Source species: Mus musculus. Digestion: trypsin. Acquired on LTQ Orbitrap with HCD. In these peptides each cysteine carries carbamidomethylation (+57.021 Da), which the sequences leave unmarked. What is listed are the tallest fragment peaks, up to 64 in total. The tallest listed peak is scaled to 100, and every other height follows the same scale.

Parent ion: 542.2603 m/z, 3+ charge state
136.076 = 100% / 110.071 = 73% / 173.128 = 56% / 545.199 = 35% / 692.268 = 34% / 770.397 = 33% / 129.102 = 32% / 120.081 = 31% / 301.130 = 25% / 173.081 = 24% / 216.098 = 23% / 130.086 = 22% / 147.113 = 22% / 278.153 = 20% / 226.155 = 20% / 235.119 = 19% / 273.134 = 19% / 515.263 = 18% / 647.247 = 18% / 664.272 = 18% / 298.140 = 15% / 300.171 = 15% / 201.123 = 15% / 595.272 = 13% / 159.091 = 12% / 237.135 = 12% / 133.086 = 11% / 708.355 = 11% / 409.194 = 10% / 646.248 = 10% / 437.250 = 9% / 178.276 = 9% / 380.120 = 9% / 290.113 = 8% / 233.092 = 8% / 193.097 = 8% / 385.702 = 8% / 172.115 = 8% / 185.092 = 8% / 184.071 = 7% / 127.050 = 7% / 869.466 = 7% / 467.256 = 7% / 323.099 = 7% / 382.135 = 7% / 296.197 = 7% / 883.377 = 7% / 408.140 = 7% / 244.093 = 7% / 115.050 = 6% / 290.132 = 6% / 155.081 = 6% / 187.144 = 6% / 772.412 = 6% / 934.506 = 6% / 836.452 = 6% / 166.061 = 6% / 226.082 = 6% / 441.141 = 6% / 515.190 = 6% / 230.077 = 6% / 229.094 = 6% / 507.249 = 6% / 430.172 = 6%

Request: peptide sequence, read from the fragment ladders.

Precursor: m/z 542.2603; charge: 3+; neutral mass: 1623.759 Da.

From the C-terminus, the y series, with water plus one proton (19.018) as its origin:
y1 147.113: +128.095 = K
y2 278.153: +131.040 = M
y3 409.194: +131.041 = M
y4 595.272: +186.078 = W
y5 708.355: +113.083 = L/I
y6 836.452: +128.097 = K
From the end of the y ladder to the whole peptide (MH+): 788.31 = residues left unassigned

b ions in order from the N-terminus, measured from a proton (1.007):
b2 301.130: +300.123 = a gap (could be H + Y, or N + W, in either order)
b3 430.172: +129.042 = E
b4 545.199: +115.027 = D
b5 692.268: +147.069 = F

b 692.268 plus y 836.452 differs from the neutral mass plus two protons by 97.05 = P

What the steps support is {300.123}EDFPKLWMMK; they leave the rest open. Any L could be I.

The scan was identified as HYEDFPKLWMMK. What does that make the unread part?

HY weighs 300.122, for the gap of 300.123.
The whole peptide comes to 1623.758 Da, against 1623.759 measured.

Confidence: confident, 99%
Fragment assignments: {"H immonium": 110.071, "F immonium": 120.081, "y1-H2O": 129.102, "y1-NH3": 130.086, "Y immonium": 136.076, "y1": 147.113, "W immonium": 159.091, "int. PK": 226.155, "a2": 273.134, "y2": 278.153, "y4++": 298.140, "int. LW": 300.171, "b2": 301.130, "int. YED": 408.140, "y3": 409.194, "b3": 430.172, "y7++": 467.256, "b4": 545.199, "y4": 595.272, "a5": 664.272, "b5": 692.268, "y5": 708.355, "y6": 836.452}